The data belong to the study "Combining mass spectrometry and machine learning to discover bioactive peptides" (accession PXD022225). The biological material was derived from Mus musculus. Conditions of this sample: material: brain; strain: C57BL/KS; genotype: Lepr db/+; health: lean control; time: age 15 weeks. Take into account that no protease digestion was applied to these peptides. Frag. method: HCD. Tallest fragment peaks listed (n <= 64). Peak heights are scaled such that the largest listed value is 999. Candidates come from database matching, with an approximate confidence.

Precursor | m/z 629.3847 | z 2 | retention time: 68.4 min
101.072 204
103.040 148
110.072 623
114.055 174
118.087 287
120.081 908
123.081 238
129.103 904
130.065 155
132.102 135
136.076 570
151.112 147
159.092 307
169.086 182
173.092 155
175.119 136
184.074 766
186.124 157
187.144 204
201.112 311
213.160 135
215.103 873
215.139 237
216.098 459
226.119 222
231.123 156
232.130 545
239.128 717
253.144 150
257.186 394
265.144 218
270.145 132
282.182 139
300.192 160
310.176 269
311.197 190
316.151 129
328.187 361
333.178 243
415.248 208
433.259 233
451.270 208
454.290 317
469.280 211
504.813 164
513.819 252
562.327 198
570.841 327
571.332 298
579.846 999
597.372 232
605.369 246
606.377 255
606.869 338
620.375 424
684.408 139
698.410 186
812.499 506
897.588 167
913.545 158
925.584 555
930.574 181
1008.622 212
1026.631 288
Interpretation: [+42.0106]-ATLLRSKLTNV
Posterior probability: 0.99
Monoisotopic mass: 1256.7452 Da; From protein: Vesicular inhibitory amino acid transporter (Slc32a1, O35633); Species: Mus musculus; Precursor neutral mass: 1256.755 Da
Assigned peaks: 215.103 b2; 925.584 b8; 232.130 y2; 812.499 b7; 620.375 precursor-H2O 2+; 328.187 b3; 570.841 b10 2+; 454.290 b8-H2O 2+; 1026.631 b9; 118.087 y1; 310.176 b3-H2O; 513.819 b9 2+; 333.178 y3; 597.372 b5; 1008.622 b9-H2O; 562.327 b10-NH3 2+; 930.574 y8; 114.055 b1; 897.588 a8; 504.813 b9-H2O 2+; 300.192 a3; 913.545 y8-NH3; 684.408 b6; 316.151 y3-NH3